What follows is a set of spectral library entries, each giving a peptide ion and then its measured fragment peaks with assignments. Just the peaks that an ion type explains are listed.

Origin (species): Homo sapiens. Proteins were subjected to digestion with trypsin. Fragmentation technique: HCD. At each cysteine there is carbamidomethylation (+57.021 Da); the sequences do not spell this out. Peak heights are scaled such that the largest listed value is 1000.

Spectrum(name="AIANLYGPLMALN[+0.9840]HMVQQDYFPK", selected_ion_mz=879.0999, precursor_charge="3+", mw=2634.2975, mz=[183.1492, 185.1285, 186.0873, 200.1390, 211.1434, 228.1341, 244.1655, 256.1659, 299.1720, 316.1663, 353.1827, 370.2094, 391.2379, 455.2971, 466.2659, 483.2918, 554.2972, 796.3822, 861.9011, 925.4417, 966.9670, 986.9767, 995.4780, 1024.5029, 1068.0087, 1068.4928, 1077.0129, 1155.5511, 1292.6063, 1407.6348, 1520.7205, 1591.7656], i=[201, 596, 427, 163, 173, 190, 1000, 175, 503, 188, 351, 595, 237, 214, 243, 359, 323, 188, 158, 296, 403, 352, 705, 363, 212, 177, 703, 307, 441, 936, 363, 360], label=["int. PL-CO", "b2", "int. AN", "int. NL-CO", "int. PL", "int. NL", "y2", "b3", "int. IAN", "int. LMA", "b4-NH3", "b4", "y3", "a5", "b5-NH3", "b5", "y4", "y13^2", "y14^2", "y7", "y16^2", "y17-NH3^2", "y17^2", "y8", "y18-H2O^2", "y18-NH3^2", "y18^2", "y9", "y10", "y11", "y12", "y13"])
Certainty: 90%

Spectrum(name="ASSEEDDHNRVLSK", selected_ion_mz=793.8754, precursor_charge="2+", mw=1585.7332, mz=[110.0713, 129.1022, 147.1129, 159.0766, 216.1340, 217.0824, 228.0977, 234.1450, 347.2293, 357.1410, 446.2972, 571.2288, 620.7639, 677.3041, 677.8053, 714.8411, 716.4430, 720.8235, 734.2495, 758.3565, 784.8682, 853.4995, 968.5262, 1083.5543, 1141.4540, 1194.5874, 1212.5967, 1240.5223, 1428.6696], i=[158, 553, 485, 296, 161, 322, 349, 739, 259, 206, 178, 859, 338, 233, 357, 294, 325, 292, 186, 271, 416, 1000, 349, 431, 192, 166, 283, 174, 193], label=["Imm-H", "y1-H2O", "y1", "b2", "y2-H2O", "int. SE", "b3-H2O", "y2", "y3", "b4-H2O", "y4", "b10^2", "b11^2", "b12^2", "b12^2 isotope", "y12^2", "y6", "b13^2", "b7", "y13^2", "p-H2O^2", "y7", "y8", "y9", "b10", "y10-H2O", "y10", "b11", "y12"])
Certainty: 99%

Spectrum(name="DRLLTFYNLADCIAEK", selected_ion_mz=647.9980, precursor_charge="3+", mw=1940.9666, mz=[200.1392, 215.1390, 228.1343, 258.1443, 276.0634, 276.1556, 278.1134, 347.1025, 347.1928, 425.1844, 460.1826, 460.2776, 470.3052, 498.3073, 512.2699, 568.8074, 581.3388, 599.3521, 620.3070, 718.4281, 735.3339, 746.4184, 806.3699, 881.4919, 909.4836, 919.4523, 995.5247, 1023.5225, 1033.4999, 1136.6119, 1179.5439], i=[91, 57, 42, 114, 76, 106, 180, 108, 255, 46, 51, 51, 36, 166, 38, 104, 162, 208, 275, 202, 666, 874, 1000, 124, 387, 308, 42, 888, 205, 50, 55], label=["int. NL-CO", "int. LT", "int. NL", "y2-H2O", "int. DC", "y2", "int. YN", "int. ADC", "y3", "int. FYN", "int. LADC", "y4", "a4", "b4", "b8^2", "b9^2", "b5-H2O", "b5", "y5", "a6", "y6", "b6", "y7", "a7", "b7", "y8", "a8", "b8", "y9", "b9", "y10-NH3"])
Certainty: 99%

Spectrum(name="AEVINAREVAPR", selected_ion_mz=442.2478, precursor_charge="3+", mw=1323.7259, mz=[102.0551, 112.0870, 158.0913, 173.0918, 175.1188, 200.1389, 201.0867, 201.1235, 211.1080, 228.1341, 229.1188, 255.1450, 272.1711, 343.2072, 399.7316, 448.2410, 456.7529, 513.2952, 554.3205, 562.8293, 571.3212, 618.3416, 627.3511, 754.4195, 781.4323, 895.4731], i=[207, 40, 29, 400, 96, 38, 295, 105, 54, 92, 40, 94, 55, 19, 46, 20, 257, 483, 37, 1000, 52, 90, 166, 23, 44, 93], label=["Imm-E", "Imm-R-NH3", "y1-NH3", "a2", "y1", "int. IN-CO", "b2", "int. EV-CO", "int. EV-H2O", "int. IN", "int. EV", "y2-NH3", "y2", "y3", "y7^2", "y8-NH3^2", "y8^2", "y9^2", "y10-NH3^2", "y10^2", "y5", "y11-H2O^2", "y11^2", "b7", "y7-NH3", "y8-NH3"])
Certainty: 99%

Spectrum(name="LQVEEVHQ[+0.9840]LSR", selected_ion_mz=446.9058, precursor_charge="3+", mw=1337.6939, mz=[183.1128, 201.1232, 225.1232, 229.1178, 242.1501, 259.0922, 262.1495, 321.1725, 358.1584, 370.7044, 375.2361, 426.2220, 490.7435, 499.7499, 504.2801, 549.2812, 604.3141, 604.7990, 641.3376, 740.4031, 869.4479, 998.4899], i=[245, 440, 188, 319, 312, 201, 140, 428, 172, 179, 333, 305, 291, 372, 688, 535, 209, 669, 1000, 376, 384, 308], label=["int. LS-H2O", "int. LS", "b2-NH3", "int. VE", "b2", "int. EE", "y2", "y5^2", "int. VEE", "y6^2", "y3", "y7-H2O^2", "y8-H2O^2", "y8^2", "y4", "y9^2", "y10-H2O^2", "y10-NH3^2", "y5", "y6", "y7", "y8"])
Certainty: 99%